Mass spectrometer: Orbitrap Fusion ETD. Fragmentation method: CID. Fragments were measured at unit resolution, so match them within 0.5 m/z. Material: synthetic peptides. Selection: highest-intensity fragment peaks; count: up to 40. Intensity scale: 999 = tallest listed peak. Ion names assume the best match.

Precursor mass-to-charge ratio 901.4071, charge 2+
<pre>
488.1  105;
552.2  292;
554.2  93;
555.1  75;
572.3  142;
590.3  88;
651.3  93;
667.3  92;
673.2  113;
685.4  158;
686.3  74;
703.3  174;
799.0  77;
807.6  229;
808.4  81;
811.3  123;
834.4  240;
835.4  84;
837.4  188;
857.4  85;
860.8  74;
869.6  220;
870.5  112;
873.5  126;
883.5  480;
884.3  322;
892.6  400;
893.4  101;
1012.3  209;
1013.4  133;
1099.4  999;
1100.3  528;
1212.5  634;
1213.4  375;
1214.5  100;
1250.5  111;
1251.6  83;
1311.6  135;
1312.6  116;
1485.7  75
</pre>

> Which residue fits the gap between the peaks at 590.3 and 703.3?
Gap 113.0: leucine or isoleucine (L/I), residue mass 113.1.

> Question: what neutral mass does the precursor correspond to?
Neutral mass: 1800.800 Da; formula: (m/z − 1.00728) × 2.

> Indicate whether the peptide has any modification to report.
Yes. Mods: carbamidomethylation on C11 and oxidation on M14.

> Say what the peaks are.
552.2: y4; 651.3: y5 +V; 811.3: y6 +C[+57.0215]; 1012.3: y8 +NS; 1099.4: y9 +S; 1212.5: y10 +I; 1311.6: y11 +V; 1485.7: y13 +SS; 807.6: y14^2 +Q; 590.3: b6; 703.3: b7 +I; 1250.5: b12; 572.3: b6-H2O; 685.4: b7-H2O; 892.6: precursor-H2O^2; 1013.4: y8 iso1; 1100.3: y9 iso1; 1213.4: y10 iso1; 1251.6: b12 iso1; 1312.6: y11 iso1

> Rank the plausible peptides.
TSQSSVISNSC[+57.0215]VTM[+15.9949]ER
Probability: 0.99

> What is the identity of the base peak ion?
Ion y9 is the peak at m/z 1099.4: the last 9 residues (SNSCVTMER), charge 1+.